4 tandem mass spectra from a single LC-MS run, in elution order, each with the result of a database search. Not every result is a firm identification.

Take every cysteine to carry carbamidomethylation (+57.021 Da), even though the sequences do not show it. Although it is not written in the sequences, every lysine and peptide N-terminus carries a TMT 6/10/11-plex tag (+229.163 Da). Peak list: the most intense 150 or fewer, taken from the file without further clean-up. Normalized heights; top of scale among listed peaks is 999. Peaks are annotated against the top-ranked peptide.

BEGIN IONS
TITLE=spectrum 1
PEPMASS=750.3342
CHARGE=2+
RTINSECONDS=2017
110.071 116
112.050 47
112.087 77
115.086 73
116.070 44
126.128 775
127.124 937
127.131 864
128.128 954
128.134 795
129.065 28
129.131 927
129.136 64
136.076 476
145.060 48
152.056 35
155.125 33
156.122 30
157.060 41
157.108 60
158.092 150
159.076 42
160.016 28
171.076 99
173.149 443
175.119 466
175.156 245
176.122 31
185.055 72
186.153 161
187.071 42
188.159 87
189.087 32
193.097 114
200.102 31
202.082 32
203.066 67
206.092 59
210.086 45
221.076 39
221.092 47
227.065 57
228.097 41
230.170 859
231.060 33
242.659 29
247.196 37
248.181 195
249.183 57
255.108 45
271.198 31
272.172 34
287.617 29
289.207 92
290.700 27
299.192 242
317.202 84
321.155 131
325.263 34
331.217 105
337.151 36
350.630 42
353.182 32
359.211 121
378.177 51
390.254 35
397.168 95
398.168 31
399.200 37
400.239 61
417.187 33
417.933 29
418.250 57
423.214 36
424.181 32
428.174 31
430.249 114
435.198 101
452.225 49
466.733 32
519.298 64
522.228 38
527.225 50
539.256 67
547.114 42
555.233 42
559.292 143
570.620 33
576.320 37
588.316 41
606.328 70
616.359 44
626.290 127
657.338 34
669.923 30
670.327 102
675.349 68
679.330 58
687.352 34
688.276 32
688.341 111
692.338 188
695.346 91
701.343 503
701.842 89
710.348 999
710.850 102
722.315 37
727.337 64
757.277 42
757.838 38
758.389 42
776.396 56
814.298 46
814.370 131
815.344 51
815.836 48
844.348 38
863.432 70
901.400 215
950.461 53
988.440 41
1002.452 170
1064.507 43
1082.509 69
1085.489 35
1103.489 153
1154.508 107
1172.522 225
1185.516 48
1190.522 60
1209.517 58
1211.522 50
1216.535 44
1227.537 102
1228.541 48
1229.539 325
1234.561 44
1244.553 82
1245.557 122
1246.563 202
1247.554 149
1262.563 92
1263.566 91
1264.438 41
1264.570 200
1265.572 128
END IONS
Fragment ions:
ion	m/z
y1	175.12
y4	452.23
y5	539.26
y6	626.29
y7	727.34
y8	814.37
y9	901.40
y10	1002.45
y11	1103.49
b1	397.17
y1-H2O	157.11
y1-NH3	158.09
y2-NH3	321.16
y3-NH3	378.18
y4-NH3	435.20
y5-NH3	522.23
y11-H2O	1085.49
b2-H3PO4	400.24
b4-H3PO4	588.32
b5-H3PO4	675.35
b6-H3PO4	776.40
b7-H3PO4	863.43
b8-H3PO4	950.46
b10-H3PO4	1064.51
precursor-H3PO4^2+	701.34
int SGG	202.08
immonium R-NH3	112.09
immonium Y	136.08
cleaved tag	230.17
reporter	126.13
reporter	127.12
reporter	127.13
reporter	128.13
reporter	128.13
reporter	129.13
reporter	129.14
y1 M+1	176.12
b1 M+1	398.17
precursor-H3PO4^2+ M+1	701.84
Shortlist:
  S[Phospho]TTSSTSSGGYR, probability 95%
Monoisotopic mass: 1498.6504 Da | Taxon: Homo sapiens

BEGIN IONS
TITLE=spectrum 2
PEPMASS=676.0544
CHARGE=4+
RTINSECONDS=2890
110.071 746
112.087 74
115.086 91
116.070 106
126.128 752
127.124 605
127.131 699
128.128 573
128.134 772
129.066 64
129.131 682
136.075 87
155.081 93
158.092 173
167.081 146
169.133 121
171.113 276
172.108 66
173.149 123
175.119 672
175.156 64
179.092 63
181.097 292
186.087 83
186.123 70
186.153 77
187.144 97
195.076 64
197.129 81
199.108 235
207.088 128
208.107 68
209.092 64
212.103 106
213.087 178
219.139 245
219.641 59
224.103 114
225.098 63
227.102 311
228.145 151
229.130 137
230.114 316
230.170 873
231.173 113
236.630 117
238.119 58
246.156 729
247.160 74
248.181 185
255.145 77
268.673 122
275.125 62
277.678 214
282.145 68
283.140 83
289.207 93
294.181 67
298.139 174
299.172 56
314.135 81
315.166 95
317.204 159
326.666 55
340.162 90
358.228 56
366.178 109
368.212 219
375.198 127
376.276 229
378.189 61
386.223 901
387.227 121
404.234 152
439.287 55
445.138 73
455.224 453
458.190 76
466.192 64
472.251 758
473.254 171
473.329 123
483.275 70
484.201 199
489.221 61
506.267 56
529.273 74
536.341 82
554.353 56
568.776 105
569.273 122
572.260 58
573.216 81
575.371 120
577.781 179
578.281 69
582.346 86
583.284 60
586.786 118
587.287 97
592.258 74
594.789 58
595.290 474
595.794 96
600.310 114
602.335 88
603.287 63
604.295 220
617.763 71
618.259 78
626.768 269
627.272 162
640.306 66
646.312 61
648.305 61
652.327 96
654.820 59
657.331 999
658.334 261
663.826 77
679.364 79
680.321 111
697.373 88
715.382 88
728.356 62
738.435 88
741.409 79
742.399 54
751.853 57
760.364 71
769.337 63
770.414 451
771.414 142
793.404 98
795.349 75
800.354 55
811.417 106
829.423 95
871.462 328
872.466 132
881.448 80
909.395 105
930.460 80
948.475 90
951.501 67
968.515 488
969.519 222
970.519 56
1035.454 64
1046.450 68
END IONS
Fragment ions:
ion	m/z
y1	175.12
y2	246.16
y3	375.20
y4	472.25
y4^2+	236.63
y5	600.31
y6	657.33
y7	770.41
y8	871.46
y9	968.52
b1	317.20
b2	484.20
b4	680.32
b5	795.35
b6	909.40
b7	1046.45
b8^2+	592.26
y1-NH3	158.09
y2-H2O	228.15
y2-NH3	229.13
y4-NH3	455.22
y5-NH3	583.28
y6-NH3	640.31
b2-H3PO4	386.22
b2-H2O	466.19
b3-H3PO4	483.28
b4-H3PO4	582.35
b5-H3PO4	697.37
b6-H3PO4	811.42
b7-H3PO4	948.48
b9-H3PO4^2+	626.77
a1	289.21
a4	652.33
int PG	155.08
int PV-CO	169.13
int LG	171.11
int TP-H2O	181.10
int GQ	186.09
int PV	197.13
int TP	199.11
int PE-H2O	209.09
int QT-H2O	212.10
int PE	227.10
int QT	230.11
int HH	275.13
int PGQ	283.14
int PEA	298.14
int LGQ	299.17
immonium H	110.07
immonium R-NH3	112.09
cleaved tag	230.17
reporter	126.13
reporter	127.12
reporter	127.13
reporter	128.13
reporter	128.13
reporter	129.13
cleaved tag M+1	231.17
y2 M+1	247.16
b2-H3PO4 M+1	387.23
y4 M+1	473.25
b9-H3PO4^2+ M+1	627.27
y6 M+1	658.33
y7 M+1	771.41
y8 M+1	872.47
y9 M+1	969.52
y9 M+2	970.52
Shortlist:
  SS[Phospho]PVN[Deamidated]NHHS[Phospho]PGQTPTLGQPEAR, probability 90%
Monoisotopic mass: 2700.1897 Da

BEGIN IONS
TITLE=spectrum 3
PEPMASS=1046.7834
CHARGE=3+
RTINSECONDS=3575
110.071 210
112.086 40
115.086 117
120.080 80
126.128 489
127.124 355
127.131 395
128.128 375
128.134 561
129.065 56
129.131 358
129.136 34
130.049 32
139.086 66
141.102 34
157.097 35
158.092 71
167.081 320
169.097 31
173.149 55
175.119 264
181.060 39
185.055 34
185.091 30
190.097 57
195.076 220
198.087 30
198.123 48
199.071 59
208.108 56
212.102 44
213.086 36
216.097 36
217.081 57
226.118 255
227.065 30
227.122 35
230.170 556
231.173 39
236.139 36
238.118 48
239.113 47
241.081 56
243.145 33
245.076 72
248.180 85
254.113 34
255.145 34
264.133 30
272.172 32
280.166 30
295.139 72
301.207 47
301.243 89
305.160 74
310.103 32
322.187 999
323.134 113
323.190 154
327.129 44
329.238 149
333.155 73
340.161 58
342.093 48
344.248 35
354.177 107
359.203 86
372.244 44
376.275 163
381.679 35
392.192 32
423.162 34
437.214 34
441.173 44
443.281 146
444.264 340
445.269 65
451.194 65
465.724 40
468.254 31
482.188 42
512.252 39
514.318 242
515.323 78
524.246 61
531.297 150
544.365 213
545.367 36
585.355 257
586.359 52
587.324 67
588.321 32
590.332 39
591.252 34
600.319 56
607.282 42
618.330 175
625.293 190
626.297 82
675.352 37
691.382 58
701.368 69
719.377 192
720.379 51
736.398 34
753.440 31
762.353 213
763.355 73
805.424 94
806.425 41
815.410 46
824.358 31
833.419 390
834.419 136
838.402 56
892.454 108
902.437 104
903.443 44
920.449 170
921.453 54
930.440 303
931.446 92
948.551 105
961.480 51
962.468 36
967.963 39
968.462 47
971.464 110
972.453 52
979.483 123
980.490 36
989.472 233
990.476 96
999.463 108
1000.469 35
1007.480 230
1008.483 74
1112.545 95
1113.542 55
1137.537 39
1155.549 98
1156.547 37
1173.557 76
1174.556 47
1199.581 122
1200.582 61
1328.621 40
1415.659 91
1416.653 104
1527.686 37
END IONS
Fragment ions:
ion	m/z
y1	175.12
y2	322.19
y3	437.21
y4	524.25
y5	625.29
y6	762.35
y6^2+	381.68
y8	930.44
y8^2+	465.72
b1	329.24
b2	444.26
b3	531.30
b4	618.33
b5	719.38
b6	833.42
b7	920.45
b8	1007.48
y1-NH3	158.09
y2-NH3	305.16
y4-NH3^2+	254.11
y5-H2O	607.28
y9-H3PO4	999.46
y10-H3PO4	1112.55
y11-H3PO4	1199.58
y12-H3PO4	1328.62
y13-H3PO4	1415.66
b4-H2O	600.32
b5-H2O	701.37
b6-H2O	815.41
b7-H2O	902.44
b8-H2O	989.47
b10-H3PO4	1173.56
a1	301.24
a4	590.33
a5	691.38
a6	805.42
a7	892.45
a8	979.48
int PA-CO	141.10
int SP-CO	157.10
int SP-H2O	167.08
int PA	169.10
int SP	185.09
int TN-H2O	198.09
int PQ-CO	198.12
int SE-H2O	199.07
int TN	216.10
int SE	217.08
int PQ	226.12
int HT	239.11
int PQQ	354.18
int HTSD	441.17
immonium H	110.07
immonium R-NH3	112.09
immonium F	120.08
cleaved tag	230.17
reporter	126.13
reporter	127.12
reporter	127.13
reporter	128.13
reporter	128.13
reporter	129.13
reporter	129.14
int PQ M+1	227.12
cleaved tag M+1	231.17
y2 M+1	323.19
b2 M+1	445.27
y5 M+1	626.30
b5 M+1	720.38
y6 M+1	763.36
a6 M+1	806.43
b6 M+1	834.42
b7-H2O M+1	903.44
b7 M+1	921.45
y8 M+1	931.45
a8 M+1	980.49
b8-H2O M+1	990.48
y9-H3PO4 M+1	1000.47
b8 M+1	1008.48
y10-H3PO4 M+1	1113.54
b10-H3PO4 M+1	1174.56
y11-H3PO4 M+1	1200.58
y13-H3PO4 M+1	1416.65
Shortlist:
  VDSSTNSSPS[Phospho]PQQSESLS[Phospho]PAHTSDFR selected as M+1, probability 90%
Monoisotopic mass: 3136.3227 Da | Taxon: Homo sapiens

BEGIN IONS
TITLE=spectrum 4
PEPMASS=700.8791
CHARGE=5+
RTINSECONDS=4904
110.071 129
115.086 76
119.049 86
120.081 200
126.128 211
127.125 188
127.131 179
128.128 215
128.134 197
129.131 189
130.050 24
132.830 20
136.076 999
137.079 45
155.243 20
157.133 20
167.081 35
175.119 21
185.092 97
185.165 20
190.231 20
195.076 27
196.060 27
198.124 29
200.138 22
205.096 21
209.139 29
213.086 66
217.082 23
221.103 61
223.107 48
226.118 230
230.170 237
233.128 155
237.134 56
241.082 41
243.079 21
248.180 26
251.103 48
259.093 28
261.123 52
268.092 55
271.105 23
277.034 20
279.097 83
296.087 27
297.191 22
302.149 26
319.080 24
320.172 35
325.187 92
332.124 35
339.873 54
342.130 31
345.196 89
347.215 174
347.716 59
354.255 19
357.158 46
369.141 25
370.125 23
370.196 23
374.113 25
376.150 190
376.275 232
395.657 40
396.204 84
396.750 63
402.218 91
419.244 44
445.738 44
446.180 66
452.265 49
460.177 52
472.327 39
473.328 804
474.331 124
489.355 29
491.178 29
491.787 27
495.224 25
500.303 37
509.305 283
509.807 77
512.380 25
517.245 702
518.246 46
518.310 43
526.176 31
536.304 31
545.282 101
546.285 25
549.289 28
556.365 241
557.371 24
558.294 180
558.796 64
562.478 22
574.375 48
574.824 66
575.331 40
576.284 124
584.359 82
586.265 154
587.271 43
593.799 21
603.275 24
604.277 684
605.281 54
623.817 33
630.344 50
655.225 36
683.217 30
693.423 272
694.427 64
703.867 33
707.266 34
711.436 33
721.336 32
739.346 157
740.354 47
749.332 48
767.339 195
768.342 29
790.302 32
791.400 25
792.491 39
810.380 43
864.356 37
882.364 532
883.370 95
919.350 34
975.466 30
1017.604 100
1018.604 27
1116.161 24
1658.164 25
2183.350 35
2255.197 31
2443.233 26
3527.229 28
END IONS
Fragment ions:
ion	m/z
y1	376.28
y2	473.33
y4	791.40
y4^2+	396.20
y5^2+	445.74
y7^2+	558.29
y8^2+	623.82
b1	345.20
b2	402.22
b3	517.25
b4	604.28
b5	767.34
b6	882.36
y3-H3PO4	556.37
y4-H3PO4	693.42
y4-H3PO4^2+	347.22
y5-H3PO4	792.49
y5-H3PO4^2+	396.75
y7-H3PO4	1017.60
y7-H3PO4^2+	509.31
y7-H2O^2+	549.29
y8-H3PO4^2+	574.82
y10-H3PO4^2+	703.87
b4-H2O	586.27
b5-H2O	749.33
b6-H2O	864.36
a4	576.28
a5	739.35
int DP-CO	185.09
int PQ-CO	198.12
int VH-CO	209.14
int DP	213.09
int DT	217.08
int SY-CO	223.11
int PQ	226.12
int VH	237.13
int EE-H2O	241.08
int SY	251.10
int EE	259.09
int YD	279.10
int HT[Phospho]	319.08
int PQV	325.19
int MPQ	357.16
int YDP	376.15
immonium H	110.07
immonium F	120.08
immonium Y	136.08
cleaved tag	230.17
reporter	126.13
reporter	127.13
reporter	127.13
reporter	128.13
reporter	128.13
reporter	129.13
immonium Y M+1	137.08
y4-H3PO4^2+ M+1	347.72
y2 M+1	474.33
y7-H3PO4^2+ M+1	509.81
b3 M+1	518.25
y3-H3PO4 M+1	557.37
y7^2+ M+1	558.80
y8-H3PO4^2+ M+1	575.33
b4-H2O M+1	587.27
b4 M+1	605.28
y4-H3PO4 M+1	694.43
a5 M+1	740.35
b5 M+1	768.34
b6 M+1	883.37
y7-H3PO4 M+1	1018.60
Shortlist:
  DGDSYDPY[Phospho]DFS[Phospho]DTEEEMPQVHT[Phospho]PK, probability 40%
  DGDSYDPYDFS[Phospho]DT[Phospho]EEEMPQVHT[Phospho]PK, probability 30%
  DGDSYDPY[Phospho]DFSDT[Phospho]EEEMPQVHT[Phospho]PK, probability 25%
Taxon: Homo sapiens

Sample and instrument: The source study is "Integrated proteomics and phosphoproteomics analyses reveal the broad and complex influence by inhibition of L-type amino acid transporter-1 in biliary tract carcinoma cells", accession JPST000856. Species: Homo sapiens. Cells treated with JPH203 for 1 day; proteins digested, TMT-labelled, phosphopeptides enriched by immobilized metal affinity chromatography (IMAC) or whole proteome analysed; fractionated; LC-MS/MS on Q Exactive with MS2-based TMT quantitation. Sample conditions: strain: KKU-055; material: biliary tract cancer cells; extract: IMAC phosphopeptide enrichment. Proteins were cut into peptides with trypsin. Data were collected on Q Exactive.